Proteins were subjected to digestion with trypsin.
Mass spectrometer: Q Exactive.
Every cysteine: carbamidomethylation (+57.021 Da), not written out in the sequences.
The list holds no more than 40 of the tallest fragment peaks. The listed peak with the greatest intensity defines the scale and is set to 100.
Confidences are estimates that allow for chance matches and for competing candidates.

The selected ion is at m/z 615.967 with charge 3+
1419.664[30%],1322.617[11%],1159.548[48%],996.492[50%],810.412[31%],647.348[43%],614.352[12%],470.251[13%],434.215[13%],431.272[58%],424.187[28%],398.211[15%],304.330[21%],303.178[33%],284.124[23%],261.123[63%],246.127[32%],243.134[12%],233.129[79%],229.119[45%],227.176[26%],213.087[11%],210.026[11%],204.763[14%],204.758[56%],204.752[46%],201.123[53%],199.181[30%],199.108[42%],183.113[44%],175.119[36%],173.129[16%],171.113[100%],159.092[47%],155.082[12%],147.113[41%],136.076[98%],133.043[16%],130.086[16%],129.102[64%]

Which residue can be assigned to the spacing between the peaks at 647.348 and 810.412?
The peaks are 163.064 apart, matching tyrosine (Y) with residue mass 163.063.

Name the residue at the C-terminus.
The residue is lysine (K).

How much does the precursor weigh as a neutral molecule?
Taking the proton mass 1.00728 off the m/z and then multiplying by 3 gives 1844.879 Da.

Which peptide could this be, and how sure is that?
IDPTPYYWYTDQRK (very high)

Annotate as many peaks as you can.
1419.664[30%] y10+,1322.617[11%] y9+,1159.548[48%] y8+,996.492[50%] y7+,810.412[31%] y6+,647.348[43%] y5+,614.352[12%] ?,470.251[13%] ?,434.215[13%] ?,431.272[58%] y3+,424.187[28%] internal-PYY,398.211[15%] ?,304.330[21%] ?,303.178[33%] ?,284.124[23%] ?,261.123[63%] ?,246.127[32%] ?,243.134[12%] ?,233.129[79%] ?,229.119[45%] b2+,227.176[26%] ?,213.087[11%] ?,210.026[11%] ?,204.763[14%] ?,204.758[56%] ?,204.752[46%] ?,201.123[53%] a2+,199.181[30%] ?,199.108[42%] ?,183.113[44%] ?,175.119[36%] ?,173.129[16%] ?,171.113[100%] ?,159.092[47%] imm W,155.082[12%] ?,147.113[41%] y1+,136.076[98%] imm Y,133.043[16%] ?,130.086[16%] y1-NH3+,129.102[64%] y1-H2O+

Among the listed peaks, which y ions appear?
y1, y3, y5, y6, y7, y8, y9 and y10.

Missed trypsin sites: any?
The count is 1, after R13.

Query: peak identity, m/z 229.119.
You are looking at b2+ at m/z 229.119, which corresponds to the first 2 residues (ID), charge 1+.